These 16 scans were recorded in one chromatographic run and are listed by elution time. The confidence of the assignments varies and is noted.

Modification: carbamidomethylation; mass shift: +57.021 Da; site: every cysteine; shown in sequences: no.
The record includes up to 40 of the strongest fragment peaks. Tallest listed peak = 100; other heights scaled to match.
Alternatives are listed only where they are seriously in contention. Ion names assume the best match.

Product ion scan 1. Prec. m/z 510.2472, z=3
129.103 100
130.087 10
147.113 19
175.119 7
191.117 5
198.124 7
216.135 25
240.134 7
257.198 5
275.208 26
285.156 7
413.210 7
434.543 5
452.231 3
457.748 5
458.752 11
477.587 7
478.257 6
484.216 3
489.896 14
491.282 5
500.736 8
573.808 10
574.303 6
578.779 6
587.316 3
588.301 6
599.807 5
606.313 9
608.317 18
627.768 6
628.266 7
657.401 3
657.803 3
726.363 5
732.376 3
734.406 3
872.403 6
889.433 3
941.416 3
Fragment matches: none
Possible sequences: no reliable match

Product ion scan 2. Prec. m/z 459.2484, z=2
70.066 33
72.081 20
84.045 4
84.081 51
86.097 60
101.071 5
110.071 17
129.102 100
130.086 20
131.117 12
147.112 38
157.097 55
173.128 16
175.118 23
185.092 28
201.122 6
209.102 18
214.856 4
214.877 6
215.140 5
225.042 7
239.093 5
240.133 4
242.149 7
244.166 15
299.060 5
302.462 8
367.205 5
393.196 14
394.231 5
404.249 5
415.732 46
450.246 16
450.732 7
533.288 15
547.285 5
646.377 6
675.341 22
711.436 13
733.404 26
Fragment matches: 70.066 -> imm. P, 84.045 -> imm. E-H2O, 84.081 -> imm. K-NH3, 86.097 -> imm. L/I, 129.102 -> y1-H2O, 130.086 -> y1-NH3, 147.112 -> y1, 157.097 -> a2, 173.128 -> internal SL-CO, 185.092 -> b2, 201.122 -> internal SL, 367.205 -> y6^2, 404.249 -> y3, 415.732 -> y7^2, 450.246 -> parent-H2O^2, 450.732 -> parent-NH3^2, 533.288 -> y4, 646.377 -> y5, 733.404 -> y6
Possible sequences:
1. SPSLEKEK - fairly confident
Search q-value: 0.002

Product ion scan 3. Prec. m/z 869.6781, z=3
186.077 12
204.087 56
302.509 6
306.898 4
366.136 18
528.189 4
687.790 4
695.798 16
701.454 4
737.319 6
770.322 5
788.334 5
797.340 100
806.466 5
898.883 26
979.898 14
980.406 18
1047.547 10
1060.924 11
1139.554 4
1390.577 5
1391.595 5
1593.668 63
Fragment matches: none
Possible sequences: none found

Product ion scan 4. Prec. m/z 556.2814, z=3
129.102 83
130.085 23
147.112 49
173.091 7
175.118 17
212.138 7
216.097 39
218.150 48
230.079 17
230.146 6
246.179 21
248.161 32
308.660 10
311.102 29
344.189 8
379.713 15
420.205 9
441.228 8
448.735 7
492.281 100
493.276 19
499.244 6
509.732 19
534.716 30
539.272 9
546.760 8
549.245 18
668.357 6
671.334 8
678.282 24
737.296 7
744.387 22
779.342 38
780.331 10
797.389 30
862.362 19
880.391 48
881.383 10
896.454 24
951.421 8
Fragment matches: none
Possible sequences: not identified

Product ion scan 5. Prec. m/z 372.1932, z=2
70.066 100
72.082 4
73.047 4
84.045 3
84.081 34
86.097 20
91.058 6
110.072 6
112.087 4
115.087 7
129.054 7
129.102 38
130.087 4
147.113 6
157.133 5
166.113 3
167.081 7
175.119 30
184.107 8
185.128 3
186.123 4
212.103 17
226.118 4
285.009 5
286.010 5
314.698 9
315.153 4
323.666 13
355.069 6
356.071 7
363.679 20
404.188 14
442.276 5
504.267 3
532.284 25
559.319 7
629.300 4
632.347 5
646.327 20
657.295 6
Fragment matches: none
Possible sequences: unknown

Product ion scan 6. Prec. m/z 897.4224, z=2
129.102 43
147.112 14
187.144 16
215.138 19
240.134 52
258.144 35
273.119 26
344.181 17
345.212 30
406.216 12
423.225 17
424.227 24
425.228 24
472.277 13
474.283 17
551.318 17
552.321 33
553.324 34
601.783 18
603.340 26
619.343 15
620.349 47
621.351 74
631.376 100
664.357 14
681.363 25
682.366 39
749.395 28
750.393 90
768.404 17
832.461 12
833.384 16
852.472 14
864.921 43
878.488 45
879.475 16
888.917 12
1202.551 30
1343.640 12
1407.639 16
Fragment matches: none
Possible sequences: no confident match

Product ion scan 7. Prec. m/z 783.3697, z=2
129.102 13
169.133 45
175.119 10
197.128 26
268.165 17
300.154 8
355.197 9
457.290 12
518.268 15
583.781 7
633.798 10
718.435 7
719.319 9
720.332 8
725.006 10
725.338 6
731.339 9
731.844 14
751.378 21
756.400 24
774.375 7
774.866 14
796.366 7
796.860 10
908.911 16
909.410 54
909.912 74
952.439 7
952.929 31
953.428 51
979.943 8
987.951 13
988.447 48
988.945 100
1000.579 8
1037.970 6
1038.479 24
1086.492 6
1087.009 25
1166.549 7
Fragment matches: none
Possible sequences: none found

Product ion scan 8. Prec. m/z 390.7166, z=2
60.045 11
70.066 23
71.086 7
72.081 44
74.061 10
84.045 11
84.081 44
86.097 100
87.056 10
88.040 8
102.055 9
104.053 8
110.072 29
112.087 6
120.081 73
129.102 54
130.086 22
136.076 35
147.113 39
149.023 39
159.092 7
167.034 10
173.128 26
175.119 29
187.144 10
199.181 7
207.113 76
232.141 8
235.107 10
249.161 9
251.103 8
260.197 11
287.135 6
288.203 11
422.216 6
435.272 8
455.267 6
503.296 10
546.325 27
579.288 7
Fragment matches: none
Possible sequences: no confident match

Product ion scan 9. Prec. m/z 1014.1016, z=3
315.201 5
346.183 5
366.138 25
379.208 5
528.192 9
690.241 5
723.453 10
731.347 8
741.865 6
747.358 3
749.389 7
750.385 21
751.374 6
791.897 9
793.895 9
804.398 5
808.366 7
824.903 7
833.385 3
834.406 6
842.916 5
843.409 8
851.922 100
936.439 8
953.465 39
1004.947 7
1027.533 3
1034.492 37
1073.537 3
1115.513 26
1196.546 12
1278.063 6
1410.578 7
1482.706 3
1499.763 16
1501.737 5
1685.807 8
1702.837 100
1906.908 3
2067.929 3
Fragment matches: none
Possible sequences: no peptide assigned

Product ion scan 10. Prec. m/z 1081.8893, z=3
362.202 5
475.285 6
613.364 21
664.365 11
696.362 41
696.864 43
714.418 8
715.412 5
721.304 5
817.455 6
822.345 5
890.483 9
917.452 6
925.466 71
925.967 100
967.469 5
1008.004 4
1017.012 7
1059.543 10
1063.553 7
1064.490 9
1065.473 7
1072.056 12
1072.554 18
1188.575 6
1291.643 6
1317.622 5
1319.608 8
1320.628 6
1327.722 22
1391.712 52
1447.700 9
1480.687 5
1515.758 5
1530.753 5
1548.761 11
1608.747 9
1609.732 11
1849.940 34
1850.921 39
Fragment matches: none
Possible sequences: no reliable match
Several fragments fit a peptide of similar m/z: IRTEMSETEEIKTPLQQK (2+), giving 613.364 -> y5, 714.418 -> y6, 1319.608 -> b11, 1447.700 -> b12, 1548.761 -> b13

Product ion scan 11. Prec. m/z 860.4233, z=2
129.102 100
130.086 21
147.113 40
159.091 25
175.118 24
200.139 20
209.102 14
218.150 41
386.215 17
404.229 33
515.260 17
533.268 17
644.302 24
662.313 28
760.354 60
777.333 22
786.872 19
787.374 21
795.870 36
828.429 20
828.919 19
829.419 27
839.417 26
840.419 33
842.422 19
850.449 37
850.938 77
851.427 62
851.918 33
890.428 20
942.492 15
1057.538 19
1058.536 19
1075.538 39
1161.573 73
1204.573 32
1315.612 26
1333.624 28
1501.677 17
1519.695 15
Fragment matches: none
Possible sequences: no reliable match
Several fragments fit a peptide of similar m/z: KAWEEGKIDEEWAK (2+), giving 147.113 -> y1, 200.139 -> b2, 218.150 -> y2, 404.229 -> y3, 515.260 -> b4, 533.268 -> y4, 644.302 -> b5, 662.313 -> y5, 829.419 -> b7, 890.428 -> y7, 1057.538 -> b9, 1075.538 -> y9, 1315.612 -> b11, 1333.624 -> y11

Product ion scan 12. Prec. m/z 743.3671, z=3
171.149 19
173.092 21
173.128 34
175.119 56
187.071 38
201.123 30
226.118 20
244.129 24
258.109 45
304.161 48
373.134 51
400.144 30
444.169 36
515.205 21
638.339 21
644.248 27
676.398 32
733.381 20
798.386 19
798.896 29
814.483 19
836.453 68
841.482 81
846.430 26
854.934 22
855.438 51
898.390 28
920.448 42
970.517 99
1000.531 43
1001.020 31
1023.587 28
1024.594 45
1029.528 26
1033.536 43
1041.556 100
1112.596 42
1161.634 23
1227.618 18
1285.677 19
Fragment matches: none
Possible sequences: not identified

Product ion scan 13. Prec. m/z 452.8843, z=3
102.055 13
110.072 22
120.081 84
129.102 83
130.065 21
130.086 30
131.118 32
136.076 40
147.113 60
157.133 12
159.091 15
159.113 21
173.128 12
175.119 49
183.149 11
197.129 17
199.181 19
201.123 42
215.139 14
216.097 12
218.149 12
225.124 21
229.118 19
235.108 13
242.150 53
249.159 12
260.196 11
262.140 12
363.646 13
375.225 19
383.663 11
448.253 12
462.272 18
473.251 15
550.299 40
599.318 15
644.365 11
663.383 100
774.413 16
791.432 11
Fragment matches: none
Possible sequences: no peptide assigned

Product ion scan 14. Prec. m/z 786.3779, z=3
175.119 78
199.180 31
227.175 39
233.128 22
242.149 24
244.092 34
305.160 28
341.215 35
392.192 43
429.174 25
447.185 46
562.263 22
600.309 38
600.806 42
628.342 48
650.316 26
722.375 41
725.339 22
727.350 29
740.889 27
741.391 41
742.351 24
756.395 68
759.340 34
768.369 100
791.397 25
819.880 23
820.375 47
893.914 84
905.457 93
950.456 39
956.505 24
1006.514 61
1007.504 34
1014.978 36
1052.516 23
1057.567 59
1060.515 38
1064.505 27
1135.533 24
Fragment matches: none
Possible sequences: not identified

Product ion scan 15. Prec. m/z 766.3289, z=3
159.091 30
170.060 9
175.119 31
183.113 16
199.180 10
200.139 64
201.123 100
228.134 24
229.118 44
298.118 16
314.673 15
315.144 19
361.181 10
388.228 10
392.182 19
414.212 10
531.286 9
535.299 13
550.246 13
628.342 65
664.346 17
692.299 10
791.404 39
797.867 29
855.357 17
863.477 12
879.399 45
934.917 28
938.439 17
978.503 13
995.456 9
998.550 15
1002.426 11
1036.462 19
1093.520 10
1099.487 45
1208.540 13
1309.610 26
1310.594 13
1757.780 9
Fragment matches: none
Possible sequences: unidentified

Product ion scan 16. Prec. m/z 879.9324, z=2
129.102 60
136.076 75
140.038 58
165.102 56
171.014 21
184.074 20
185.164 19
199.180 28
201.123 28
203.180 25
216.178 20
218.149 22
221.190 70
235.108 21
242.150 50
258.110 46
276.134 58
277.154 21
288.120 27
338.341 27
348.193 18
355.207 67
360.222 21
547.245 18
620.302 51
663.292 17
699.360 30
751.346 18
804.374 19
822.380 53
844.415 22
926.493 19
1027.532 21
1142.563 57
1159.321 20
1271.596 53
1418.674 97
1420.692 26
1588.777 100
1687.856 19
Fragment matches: none
Possible sequences: no peptide assigned

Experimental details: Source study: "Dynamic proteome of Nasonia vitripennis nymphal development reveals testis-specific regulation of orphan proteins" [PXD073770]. The sample is from Nasonia vitripennis. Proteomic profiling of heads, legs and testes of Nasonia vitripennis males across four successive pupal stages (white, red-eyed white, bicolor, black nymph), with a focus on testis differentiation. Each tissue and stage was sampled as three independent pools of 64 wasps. Proteolysis was carried out with trypsin. Note that the instrument was Q Exactive HF.